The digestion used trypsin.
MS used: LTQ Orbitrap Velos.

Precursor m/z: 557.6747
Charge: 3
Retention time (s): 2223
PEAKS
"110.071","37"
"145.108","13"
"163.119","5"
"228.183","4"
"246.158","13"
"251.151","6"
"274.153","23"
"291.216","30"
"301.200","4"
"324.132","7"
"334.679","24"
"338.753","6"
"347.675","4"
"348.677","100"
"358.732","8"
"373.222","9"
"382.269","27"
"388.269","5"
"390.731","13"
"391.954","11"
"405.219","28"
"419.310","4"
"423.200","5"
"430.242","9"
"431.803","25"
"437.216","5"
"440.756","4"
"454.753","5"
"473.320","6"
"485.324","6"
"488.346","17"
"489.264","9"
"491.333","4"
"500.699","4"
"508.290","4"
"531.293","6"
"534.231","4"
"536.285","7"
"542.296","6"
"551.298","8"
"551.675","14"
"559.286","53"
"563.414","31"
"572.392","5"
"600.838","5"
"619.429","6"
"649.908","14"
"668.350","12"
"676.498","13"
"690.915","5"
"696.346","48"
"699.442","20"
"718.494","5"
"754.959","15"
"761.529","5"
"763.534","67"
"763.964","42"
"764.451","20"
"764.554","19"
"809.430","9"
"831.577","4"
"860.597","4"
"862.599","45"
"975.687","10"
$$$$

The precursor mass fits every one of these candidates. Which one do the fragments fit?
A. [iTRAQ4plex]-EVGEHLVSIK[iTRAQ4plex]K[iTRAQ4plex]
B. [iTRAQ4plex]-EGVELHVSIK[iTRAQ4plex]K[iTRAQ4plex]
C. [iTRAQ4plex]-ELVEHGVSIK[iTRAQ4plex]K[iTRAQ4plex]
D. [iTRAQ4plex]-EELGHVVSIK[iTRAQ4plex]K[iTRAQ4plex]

Choice A ([iTRAQ4plex]-EVGEHLVSIK[iTRAQ4plex]K[iTRAQ4plex]).

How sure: 99%
Explained peaks:
ion	m/z
H immonium	110.071
cleaved tag	145.108
a1	246.158
internal HL	251.151
b1	274.153
y1	291.216
internal GEH	324.132
y3++	338.753
b5++	348.677
b2	373.222
y4++	382.269
b6++	405.219
internal VGEH	423.200
b3	430.242
y5++	431.803
internal GEHL	437.216
b7++	454.753
internal SIK[iTRAQ4plex]	473.320
y6++	488.346
b8-H2O++	489.264
a4	531.293
prec-H2O+++	551.675
b4	559.286
y2	563.414
internal VSIK[iTRAQ4plex]	572.392
y9++	649.908
a5	668.350
y3	676.498
b10++	690.915
b5	696.346
y10++	699.442
y4	763.534
b6	809.430
y5	862.599
y6	975.687